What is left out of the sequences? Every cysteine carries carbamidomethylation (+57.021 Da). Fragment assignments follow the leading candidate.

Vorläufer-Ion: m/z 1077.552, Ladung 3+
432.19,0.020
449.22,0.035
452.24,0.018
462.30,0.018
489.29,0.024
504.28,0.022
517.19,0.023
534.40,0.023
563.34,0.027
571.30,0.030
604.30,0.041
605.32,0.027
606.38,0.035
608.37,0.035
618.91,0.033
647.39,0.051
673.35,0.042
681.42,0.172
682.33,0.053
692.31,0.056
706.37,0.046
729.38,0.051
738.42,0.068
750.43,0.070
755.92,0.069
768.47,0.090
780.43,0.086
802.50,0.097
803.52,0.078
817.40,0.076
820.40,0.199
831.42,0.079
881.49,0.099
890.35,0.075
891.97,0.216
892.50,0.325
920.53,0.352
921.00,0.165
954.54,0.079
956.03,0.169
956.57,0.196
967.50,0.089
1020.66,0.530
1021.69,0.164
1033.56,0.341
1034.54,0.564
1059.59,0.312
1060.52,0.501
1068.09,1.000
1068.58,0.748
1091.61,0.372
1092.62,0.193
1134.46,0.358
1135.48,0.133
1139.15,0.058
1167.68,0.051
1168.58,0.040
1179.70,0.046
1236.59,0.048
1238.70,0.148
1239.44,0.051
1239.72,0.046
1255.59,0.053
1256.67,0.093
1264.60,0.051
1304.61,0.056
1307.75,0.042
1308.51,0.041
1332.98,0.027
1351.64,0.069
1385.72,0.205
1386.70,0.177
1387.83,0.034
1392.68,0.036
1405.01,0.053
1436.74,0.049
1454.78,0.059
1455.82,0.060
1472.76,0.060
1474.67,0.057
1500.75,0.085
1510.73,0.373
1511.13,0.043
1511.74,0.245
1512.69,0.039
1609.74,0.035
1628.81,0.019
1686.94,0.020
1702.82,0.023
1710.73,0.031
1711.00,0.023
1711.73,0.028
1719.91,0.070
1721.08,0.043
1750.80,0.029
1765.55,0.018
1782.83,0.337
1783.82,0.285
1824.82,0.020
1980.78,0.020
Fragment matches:
  604.30 y5
  1033.56 y9
  1824.82 y16
  1139.15 y21++
  768.47 b8
  954.54 b10 +GE
  1179.70 b12 +PQ
  1236.59 b13 +G
  618.91 b13++
  1307.75 b14 +A
  1719.91 b18
  1392.68 b27++
  750.43 b8-H2O
  1034.54 b11-NH3 or y30+++
  1721.08 b18 13C
Top hit: ERAVAALGGEPQGAVITVPAYFDDAQR[Deamidated]QATK [less likely, 25%]; alternatively ERAVAALGGEPQGAVITVPAYFDDAQRQ[Deamidated]ATK [less likely, 25%]; alternatively ERAVAALGGEPQGAVITVPAYFDDAQ[Deamidated]RQATK [less likely, 20%]; alternatively something else [less likely, 30%]
Precursor neutral mass: 3229.634 Da

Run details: Species: Acidithiobacillus caldus. Sample details: material: planktonic cells. The peptides result from digestion with trypsin. The mass spectrometer used for acquisition was LTQ Orbitrap Elite. Fragment tolerance: 0.5 m/z.